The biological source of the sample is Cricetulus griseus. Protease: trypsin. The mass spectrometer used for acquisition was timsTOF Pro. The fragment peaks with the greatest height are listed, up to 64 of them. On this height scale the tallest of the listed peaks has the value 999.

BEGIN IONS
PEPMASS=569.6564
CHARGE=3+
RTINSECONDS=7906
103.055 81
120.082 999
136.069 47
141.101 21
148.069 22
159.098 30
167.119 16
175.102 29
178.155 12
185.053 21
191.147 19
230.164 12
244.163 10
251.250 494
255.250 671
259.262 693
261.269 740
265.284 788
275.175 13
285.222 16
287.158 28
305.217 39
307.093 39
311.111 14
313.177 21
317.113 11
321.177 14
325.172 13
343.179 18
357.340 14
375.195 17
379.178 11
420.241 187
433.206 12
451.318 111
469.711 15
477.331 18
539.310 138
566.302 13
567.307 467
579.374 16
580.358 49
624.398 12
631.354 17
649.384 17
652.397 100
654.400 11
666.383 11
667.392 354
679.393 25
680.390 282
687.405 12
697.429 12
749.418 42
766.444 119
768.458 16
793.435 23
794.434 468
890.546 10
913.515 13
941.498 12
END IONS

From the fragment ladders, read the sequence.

The precursor ion at m/z 569.6564 carries charge 3+, so its neutral mass is 1705.947 Da.

y ladder, read from the C-terminal end, beginning with water plus a proton (19.018):
y1 451.318: +432.300 = K(+304.21)
y2 580.358: +129.040 = E
y3 667.392: +87.034 = S
Spacing between the final y ion and MH+: 1039.56 = an unresolved gap

The b-ion series, read from the N-terminus, with a start of 1.007 (one proton):
b1 420.241: +419.234 = D with the terminal +304.21
b2 567.307: +147.066 = F
b3 680.390: +113.083 = L/I
b4 794.434: +114.044 = N
b5 941.498: +147.064 = F

From b 941.498, y 667.392 and the neutral mass: 99.07 = V

Matched peptide: (+304.21)-DFINFVSEK(+304.21). Calculated mass: 1705.954 Da. Caveat: nothing in these steps tells L from I.

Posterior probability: 0.99
Labelled peaks:
120.082,imm(F)
420.241,b1
451.318,y1
539.310,a2
567.307,b2
580.358,y2
649.384,y3-H2O
652.397,a3
667.392,y3
680.390,b3
794.434,b4
941.498,b5